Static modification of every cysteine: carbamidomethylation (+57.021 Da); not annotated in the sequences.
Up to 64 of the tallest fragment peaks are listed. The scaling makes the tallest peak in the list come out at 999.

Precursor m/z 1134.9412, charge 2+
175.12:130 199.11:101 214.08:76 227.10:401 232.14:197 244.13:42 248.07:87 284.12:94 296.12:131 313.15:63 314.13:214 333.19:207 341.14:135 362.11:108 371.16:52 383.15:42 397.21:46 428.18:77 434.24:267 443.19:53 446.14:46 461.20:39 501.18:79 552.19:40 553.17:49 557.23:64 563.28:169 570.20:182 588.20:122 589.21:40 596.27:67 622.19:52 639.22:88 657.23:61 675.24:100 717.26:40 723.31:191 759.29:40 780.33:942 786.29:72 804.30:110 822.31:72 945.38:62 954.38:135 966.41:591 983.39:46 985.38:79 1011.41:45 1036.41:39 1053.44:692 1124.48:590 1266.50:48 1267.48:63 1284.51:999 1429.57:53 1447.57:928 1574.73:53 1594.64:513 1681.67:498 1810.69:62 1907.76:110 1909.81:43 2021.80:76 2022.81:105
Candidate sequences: {"SCGGPESFYCASWGCETTGR": "99%"}
Modifications: only the fixed ones | Formula: C93H133N27O34S3 | Calculated monoisotopic mass: 2267.8670 Da | Error: +0.4 ppm | Cleavages seen: 17 of 19 | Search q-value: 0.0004 | Precursor neutral mass: 2267.868 Da | Stretches of unproven order: S1-C2
Interpreted peaks: 175.12 (y1); 199.11 (int(PE-CO)); 227.10 (int(PE)); 232.14 (y2); 248.07 (b2); 284.12 (int(GPE)); 296.12 (int(PES-H2O)); 314.13 (int(PES)); 333.19 (y3); 341.14 (int(GGPE)); 362.11 (b4); 371.16 (int(GPES)); 434.24 (y4); 461.20 (int(PESF)); 563.28 (y5); 570.20 (b6-H2O); 588.20 (b6); 657.23 (b7-H2O); 675.24 (b7); 723.31 (y6); 780.33 (y7); 804.30 (b8-H2O); 822.31 (b8); 945.38 (y16-H2O 2+); 954.38 (y16 2+); 966.41 (y8); 985.38 (b9); 1011.41 (y18 2+); 1036.41 (y9-NH3); 1053.44 (y9); 1124.48 (y10); 1266.50 (y11-H2O); 1267.48 (y11-NH3); 1284.51 (y11); 1429.57 (y12-H2O); 1447.57 (y12); 1594.64 (y13); 1681.67 (y14); 1810.69 (y15); 1907.76 (y16); 2021.80 (y18); 2022.81 (y18 M+1)

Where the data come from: The proteins had been digested by trypsin. Run on Q Exactive, fragmented with HCD.